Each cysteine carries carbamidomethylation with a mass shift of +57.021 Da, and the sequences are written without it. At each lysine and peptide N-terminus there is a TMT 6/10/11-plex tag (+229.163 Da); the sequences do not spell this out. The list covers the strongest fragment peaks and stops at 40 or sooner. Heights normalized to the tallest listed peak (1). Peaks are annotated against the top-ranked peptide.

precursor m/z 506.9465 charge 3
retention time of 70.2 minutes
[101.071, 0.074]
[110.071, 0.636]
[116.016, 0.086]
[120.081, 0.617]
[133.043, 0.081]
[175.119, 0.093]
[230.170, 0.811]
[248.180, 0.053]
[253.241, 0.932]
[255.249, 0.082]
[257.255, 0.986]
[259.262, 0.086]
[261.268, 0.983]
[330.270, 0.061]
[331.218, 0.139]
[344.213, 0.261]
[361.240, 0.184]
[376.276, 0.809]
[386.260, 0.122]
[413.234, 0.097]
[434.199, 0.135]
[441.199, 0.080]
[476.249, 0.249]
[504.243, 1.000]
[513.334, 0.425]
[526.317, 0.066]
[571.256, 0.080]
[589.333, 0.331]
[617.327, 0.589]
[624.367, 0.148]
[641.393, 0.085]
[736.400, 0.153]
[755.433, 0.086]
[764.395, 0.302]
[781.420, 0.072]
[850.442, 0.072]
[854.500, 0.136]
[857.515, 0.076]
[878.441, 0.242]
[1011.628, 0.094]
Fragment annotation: y1 376.276; y2 513.334; y3 641.393; y4 755.433; b1 344.213; b2 504.243; b3 617.327; b4 764.395; b5 878.441; y3-NH3 624.367; a2 476.249; a3 589.333; a4 736.400; a5 850.442; immonium Q 101.071; immonium H 110.071; immonium F 120.081; immonium C(cam) 133.043; intact tag 230.170
Peptide matches:
* NCLFNQHK (99%)
Modifications: only the fixed ones
Formula: C61[13C]8H109N17[15N]2O17S
Precursor mass error: -0.1 ppm
Bond coverage: 7 of 7
Neutral mass: 1517.818 Da
Order not fixed by the main ion series: none

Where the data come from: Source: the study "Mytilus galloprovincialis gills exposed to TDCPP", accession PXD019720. Origin (species): Mytilus galloprovincialis. Conditions of this sample: run type: fraction series; material: gills; mixed conditions: control, solvent control (acetone) and TDCPP 10 µg/L at 7 and 28 days; extract: high pH reversed-phase peptide fraction; fraction: fraction 7. Peptides were generated by digestion with trypsin. The peptides were measured on LTQ Orbitrap Elite.